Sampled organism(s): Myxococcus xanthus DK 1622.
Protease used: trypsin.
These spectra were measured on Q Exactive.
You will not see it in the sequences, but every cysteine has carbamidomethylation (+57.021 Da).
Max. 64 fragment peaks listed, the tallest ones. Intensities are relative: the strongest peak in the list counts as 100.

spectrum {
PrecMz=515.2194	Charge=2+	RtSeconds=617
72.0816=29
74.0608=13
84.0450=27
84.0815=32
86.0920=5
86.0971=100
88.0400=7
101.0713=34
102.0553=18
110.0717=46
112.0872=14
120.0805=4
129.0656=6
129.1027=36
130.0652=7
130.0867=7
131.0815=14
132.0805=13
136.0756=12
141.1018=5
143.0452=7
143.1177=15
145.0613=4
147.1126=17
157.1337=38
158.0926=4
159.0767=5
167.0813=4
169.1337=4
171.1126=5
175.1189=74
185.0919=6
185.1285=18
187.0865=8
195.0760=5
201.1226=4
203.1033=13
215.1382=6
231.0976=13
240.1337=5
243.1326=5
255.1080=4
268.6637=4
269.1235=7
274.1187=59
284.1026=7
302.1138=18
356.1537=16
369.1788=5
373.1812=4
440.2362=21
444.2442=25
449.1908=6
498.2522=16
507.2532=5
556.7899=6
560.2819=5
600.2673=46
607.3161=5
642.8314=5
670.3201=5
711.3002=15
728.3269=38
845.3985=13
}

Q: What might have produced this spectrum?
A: DWQCGAHR
Assignment confidence: 99%
Lower-ranked matches: none in contention

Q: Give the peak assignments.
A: 84.0450 = imm Q-NH3 | 88.0400 = a1 | 101.0713 = imm Q | 110.0717 = imm H | 112.0872 = imm R-NH3 | 158.0926 = y1-NH3 | 175.1189 = y1 | 274.1187 = a2 | 284.1026 = b2-H2O | 302.1138 = b2 | 356.1537 = y6-NH3^2+ | 440.2362 = y4 | 449.1908 = y7-NH3^2+ | 600.2673 = y5 | 711.3002 = y6-NH3 | 728.3269 = y6

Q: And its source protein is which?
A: STAS/SEC14 domain-containing protein (MXAN_7296, Q1CW14), residues 7 to 14.

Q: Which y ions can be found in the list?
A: y1, y4, y5 and y6.

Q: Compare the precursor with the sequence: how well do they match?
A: The m/z calculates to 515.2196, so the error is -0.4 ppm.